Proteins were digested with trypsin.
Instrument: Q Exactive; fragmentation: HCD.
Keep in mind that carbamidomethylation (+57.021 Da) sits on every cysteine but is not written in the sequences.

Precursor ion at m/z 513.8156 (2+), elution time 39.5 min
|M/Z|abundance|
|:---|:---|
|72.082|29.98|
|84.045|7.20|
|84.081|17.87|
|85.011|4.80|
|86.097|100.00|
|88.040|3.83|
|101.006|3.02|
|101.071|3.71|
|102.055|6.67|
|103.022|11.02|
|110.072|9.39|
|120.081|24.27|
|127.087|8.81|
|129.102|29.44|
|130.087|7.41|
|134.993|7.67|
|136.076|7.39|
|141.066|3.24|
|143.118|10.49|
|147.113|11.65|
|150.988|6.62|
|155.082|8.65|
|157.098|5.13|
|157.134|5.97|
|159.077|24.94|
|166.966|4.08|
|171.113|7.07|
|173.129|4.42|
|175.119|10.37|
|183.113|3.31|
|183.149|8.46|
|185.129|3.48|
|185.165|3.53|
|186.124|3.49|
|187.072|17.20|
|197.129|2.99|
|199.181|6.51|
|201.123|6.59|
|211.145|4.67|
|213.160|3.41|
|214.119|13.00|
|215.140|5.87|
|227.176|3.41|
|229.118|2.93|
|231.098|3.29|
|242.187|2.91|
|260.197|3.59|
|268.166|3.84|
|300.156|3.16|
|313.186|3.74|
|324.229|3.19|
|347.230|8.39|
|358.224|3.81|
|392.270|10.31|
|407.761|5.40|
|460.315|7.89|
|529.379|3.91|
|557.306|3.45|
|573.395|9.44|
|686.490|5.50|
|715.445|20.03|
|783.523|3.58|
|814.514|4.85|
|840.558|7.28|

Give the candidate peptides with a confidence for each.
DAGPLLISLK (99%)

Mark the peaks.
{"84.081": "immonium K-NH3", "86.097": "immonium L/I", "88.040": "a1", "129.102": "y1-H2O", "130.087": "y1-NH3", "147.113": "y1", "159.077": "a2", "187.072": "b2", "242.187": "y2-H2O", "260.197": "y2", "268.166": "int GPL", "324.229": "int PLL", "347.230": "y3", "392.270": "y7^2+", "460.315": "y4", "573.395": "y5", "686.490": "y6", "840.558": "y8"}

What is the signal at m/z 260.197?
It is y2 at m/z 260.197: the last 2 residues (LK), charge 1+.

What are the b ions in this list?
b2.

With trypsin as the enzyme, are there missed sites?
No site was missed.